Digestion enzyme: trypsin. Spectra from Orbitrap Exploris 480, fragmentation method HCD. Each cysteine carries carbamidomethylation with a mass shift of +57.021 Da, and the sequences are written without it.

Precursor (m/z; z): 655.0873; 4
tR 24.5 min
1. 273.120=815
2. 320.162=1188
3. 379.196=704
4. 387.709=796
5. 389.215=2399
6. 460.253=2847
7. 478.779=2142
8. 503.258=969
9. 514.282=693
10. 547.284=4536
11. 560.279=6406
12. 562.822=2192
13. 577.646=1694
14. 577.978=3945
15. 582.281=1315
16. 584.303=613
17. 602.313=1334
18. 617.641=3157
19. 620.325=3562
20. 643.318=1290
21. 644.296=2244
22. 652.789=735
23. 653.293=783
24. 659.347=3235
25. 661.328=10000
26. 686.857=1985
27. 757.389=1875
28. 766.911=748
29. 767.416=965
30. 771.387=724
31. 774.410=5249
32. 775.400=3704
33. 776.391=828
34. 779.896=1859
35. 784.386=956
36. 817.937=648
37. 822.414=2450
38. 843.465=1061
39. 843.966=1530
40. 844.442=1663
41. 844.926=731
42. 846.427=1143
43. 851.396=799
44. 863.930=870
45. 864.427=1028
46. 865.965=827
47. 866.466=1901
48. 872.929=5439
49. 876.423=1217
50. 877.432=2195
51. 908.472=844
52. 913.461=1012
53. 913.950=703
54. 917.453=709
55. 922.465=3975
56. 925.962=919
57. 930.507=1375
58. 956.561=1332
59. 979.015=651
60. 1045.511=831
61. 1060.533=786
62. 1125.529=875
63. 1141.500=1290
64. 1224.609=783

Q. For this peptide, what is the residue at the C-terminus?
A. R (arginine).

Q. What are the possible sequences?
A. KSTTTTPEAQKQAWEGVLNSAVDR (99%)

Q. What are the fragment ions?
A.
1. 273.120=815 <y2-NH3>
2. 320.162=1188 <n/a>
3. 379.196=704 <y7-NH3²⁺>
4. 387.709=796 <y7²⁺>
5. 389.215=2399 <y3>
6. 460.253=2847 <y4>
7. 478.779=2142 <n/a>
8. 503.258=969 <n/a>
9. 514.282=693 <n/a>
10. 547.284=4536 <y5>
11. 560.279=6406 <n/a>
12. 562.822=2192 <n/a>
13. 577.646=1694 <n/a>
14. 577.978=3945 <n/a>
15. 582.281=1315 <n/a>
16. 584.303=613 <n/a>
17. 602.313=1334 <b6-H2O>
18. 617.641=3157 <n/a>
19. 620.325=3562 <b6>
20. 643.318=1290 <y6-H2O>
21. 644.296=2244 <y6-NH3>
22. 652.789=735 <n/a>
23. 653.293=783 <n/a>
24. 659.347=3235 <n/a>
25. 661.328=10000 <y6>
26. 686.857=1985 <b13²⁺>
27. 757.389=1875 <y7-NH3>
28. 766.911=748 <n/a>
29. 767.416=965 <n/a>
30. 771.387=724 <b14-NH3²⁺>
31. 774.410=5249 <y7>
32. 775.400=3704 <n/a>
33. 776.391=828 <n/a>
34. 779.896=1859 <b14²⁺>
35. 784.386=956 <n/a>
36. 817.937=648 <n/a>
37. 822.414=2450 <n/a>
38. 843.465=1061 <n/a>
39. 843.966=1530 <n/a>
40. 844.442=1663 <n/a>
41. 844.926=731 <n/a>
42. 846.427=1143 <b8>
43. 851.396=799 <n/a>
44. 863.930=870 <b16-H2O²⁺>
45. 864.427=1028 <b16-H2O²⁺+i>
46. 865.965=827 <n/a>
47. 866.466=1901 <n/a>
48. 872.929=5439 <b16²⁺>
49. 876.423=1217 <n/a>
50. 877.432=2195 <n/a>
51. 908.472=844 <n/a>
52. 913.461=1012 <n/a>
53. 913.950=703 <b17-NH3²⁺>
54. 917.453=709 <b9>
55. 922.465=3975 <b17²⁺>
56. 925.962=919 <n/a>
57. 930.507=1375 <y9>
58. 956.561=1332 <n/a>
59. 979.015=651 <b18²⁺>
60. 1045.511=831 <b10>
61. 1060.533=786 <n/a>
62. 1125.529=875 <n/a>
63. 1141.500=1290 <n/a>
64. 1224.609=783 <n/a>
Probably co-isolated: NAHSATTWSGQYVGGAEAR (3+), giving y5 503.26, y6 560.28, y7 659.35, y8 822.41, b11 1141.50